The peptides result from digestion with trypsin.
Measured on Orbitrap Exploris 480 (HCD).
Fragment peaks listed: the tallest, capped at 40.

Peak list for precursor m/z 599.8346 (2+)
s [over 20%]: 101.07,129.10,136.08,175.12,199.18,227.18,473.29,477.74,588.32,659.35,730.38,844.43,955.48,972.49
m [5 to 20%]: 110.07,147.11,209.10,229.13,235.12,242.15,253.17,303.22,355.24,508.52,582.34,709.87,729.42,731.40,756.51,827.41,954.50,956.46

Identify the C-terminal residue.
Arginine, R.

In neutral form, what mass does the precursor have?
(m/z − 1.00728) × 2 = 1197.655 Da.

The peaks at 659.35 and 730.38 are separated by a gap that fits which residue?
Subtraction gives 71.03, which matches the residue mass of alanine (A) (71.04).

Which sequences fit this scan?
LLQNAADNAIR
Match confidence: 0.99

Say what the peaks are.
101.07 is Q immonium; 175.12 is y1; 199.18 is a2; 227.18 is b2; 242.15 is internal LQ; 355.24 is b3; 473.29 is y4; 477.74 is y9-H2O^2; 588.32 is y5; 659.35 is y6; 730.38 is y7; 827.41 is y8-NH3; 844.43 is y8; 955.48 is y9-NH3; 972.49 is y9

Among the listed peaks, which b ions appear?
b2 and b3.